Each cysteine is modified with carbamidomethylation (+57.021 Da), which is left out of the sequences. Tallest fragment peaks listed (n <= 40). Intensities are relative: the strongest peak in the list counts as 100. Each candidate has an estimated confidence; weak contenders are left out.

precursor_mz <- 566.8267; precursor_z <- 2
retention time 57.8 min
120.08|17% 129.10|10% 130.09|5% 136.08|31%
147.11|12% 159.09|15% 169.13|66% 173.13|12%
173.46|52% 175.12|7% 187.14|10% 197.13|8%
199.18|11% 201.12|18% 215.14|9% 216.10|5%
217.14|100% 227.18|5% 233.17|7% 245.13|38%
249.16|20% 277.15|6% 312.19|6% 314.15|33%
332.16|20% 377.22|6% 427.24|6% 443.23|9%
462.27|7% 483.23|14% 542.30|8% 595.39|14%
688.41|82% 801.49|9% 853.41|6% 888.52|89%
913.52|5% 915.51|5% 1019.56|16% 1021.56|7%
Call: IMSIPTLMVK
Certainty: confident, 99%
Modifications: none
Elemental formula: C51H93N11O13S2
Mass error: -0.6 ppm
Explained intensity: 63%
Bond coverage: 7 of 9
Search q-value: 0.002
Ion assignments: 147.11 = y1 +K, 377.22 = y3 +MV, 688.41 = y6 +PTL, 801.49 = y7 +I, 888.52 = y8 +S, 1019.56 = y9 +M, 245.13 = b2 +IM, 332.16 = b3 +S, 542.30 = b5 +IP, 129.10 = y1-H2O, 130.09 = y1-NH3, 314.15 = b3-H2O, 427.24 = b4-H2O, 217.14 = a2, 173.13 = int. SI-CO, 187.14 = int. TL-CO, 197.13 = int. TL-H2O, 201.12 = int. SI, 215.14 = int. TL, 312.19 = int. IPT, 443.23 = int. PTLM

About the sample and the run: Enzymatic digestion was performed using trypsin. Recorded with HCD fragmentation (instrument: Orbitrap Fusion).